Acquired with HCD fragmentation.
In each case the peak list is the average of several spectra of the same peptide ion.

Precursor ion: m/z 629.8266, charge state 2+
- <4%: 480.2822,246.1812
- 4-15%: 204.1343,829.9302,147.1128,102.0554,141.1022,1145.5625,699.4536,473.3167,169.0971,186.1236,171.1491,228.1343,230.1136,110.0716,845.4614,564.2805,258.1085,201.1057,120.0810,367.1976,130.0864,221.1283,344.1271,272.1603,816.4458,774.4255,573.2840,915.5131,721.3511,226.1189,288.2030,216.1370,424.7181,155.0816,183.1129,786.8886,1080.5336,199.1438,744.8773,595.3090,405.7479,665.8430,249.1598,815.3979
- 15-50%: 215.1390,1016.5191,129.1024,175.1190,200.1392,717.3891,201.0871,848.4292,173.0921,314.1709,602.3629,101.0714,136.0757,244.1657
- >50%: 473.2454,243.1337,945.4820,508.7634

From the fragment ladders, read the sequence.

The precursor is at m/z 629.8266, its charge is 2+, and its neutral mass is 1257.639 Da.

Stepping through the y ions from the C-terminus, beginning from water plus a proton (19.018):
y1 175.1190: +156.1012 = R
y 473.3167: +298.1977 = a stretch that the mass alone does not identify
y 602.3629: +129.0462 = E
y 717.3891: +115.0262 = D
y 848.4292: +131.0401 = M
y 945.4820: +97.0528 = P
y 1016.5191: +71.0371 = A
y 1145.5625: +129.0434 = E
From the end of the y ladder to the whole peptide (MH+): 113.08 = L/I

b ladder (N-terminus first), start = proton (1.007):
b2 243.1337: +242.1264 = possibly E + L/I, or K + N
b3 314.1709: +71.0372 = A

These steps get as far as LEAPMDE<gap 298.1977>R, leaving the gaps open. Any L could be I.

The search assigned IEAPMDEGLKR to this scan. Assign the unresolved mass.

298.1977 Da is GLK, whose residues add up to 298.200.
Peptide mass: 1257.639 Da (calculated).

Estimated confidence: confident, 99%
Assignments:
y1	175.12
y4	473.32
y5	602.36
y6	717.39
y7	848.43
y7^2+	424.72
y8	945.48
y8^2+	473.25
y9	1016.52
y9^2+	508.76
y10	1145.56
y10^2+	573.28
b2	243.13
b3	314.17
y10-18^2+	564.28
a2	215.14
AP-28 internal	141.10
AP internal	169.10
EA-28 internal	173.09
EA internal	201.09
PMD internal	344.13
imm E	102.06